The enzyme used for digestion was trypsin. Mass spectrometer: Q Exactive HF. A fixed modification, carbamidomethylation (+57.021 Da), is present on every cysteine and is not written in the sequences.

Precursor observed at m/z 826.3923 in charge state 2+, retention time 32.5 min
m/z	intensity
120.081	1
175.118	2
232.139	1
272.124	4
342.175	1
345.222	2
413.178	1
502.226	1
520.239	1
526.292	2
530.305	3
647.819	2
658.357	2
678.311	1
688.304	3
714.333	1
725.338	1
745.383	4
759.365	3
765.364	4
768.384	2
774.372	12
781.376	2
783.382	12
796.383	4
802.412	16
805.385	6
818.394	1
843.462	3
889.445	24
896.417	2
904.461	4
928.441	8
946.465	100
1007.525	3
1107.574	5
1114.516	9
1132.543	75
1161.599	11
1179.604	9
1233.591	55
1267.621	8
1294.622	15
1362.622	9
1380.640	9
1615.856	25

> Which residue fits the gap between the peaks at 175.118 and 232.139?
The gap equals 57.021 and corresponds to glycine (G), which has a residue mass of 57.021.

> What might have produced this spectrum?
{"GDVFTWGSGSQGQLGR": "very strong, 99%"}

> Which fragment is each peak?
120.081: immonium F
175.118: y1
232.139: y2
272.124: b3
345.222: y3
502.226: b5-18
520.239: b5
530.305: y5
658.357: y6
688.304: b6-18
745.383: y7
802.412: y8
889.445: y9
946.465: y10
1132.543: y11
1233.591: y12

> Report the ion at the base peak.
The ion at m/z 946.465 is y10, corresponding to the last 10 residues (GSGSQGQLGR), charge 1+.

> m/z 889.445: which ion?
For m/z 889.445, the assignment is y9: the last 9 residues (SGSQGQLGR), charge 1+.

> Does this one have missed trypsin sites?
Count: 0.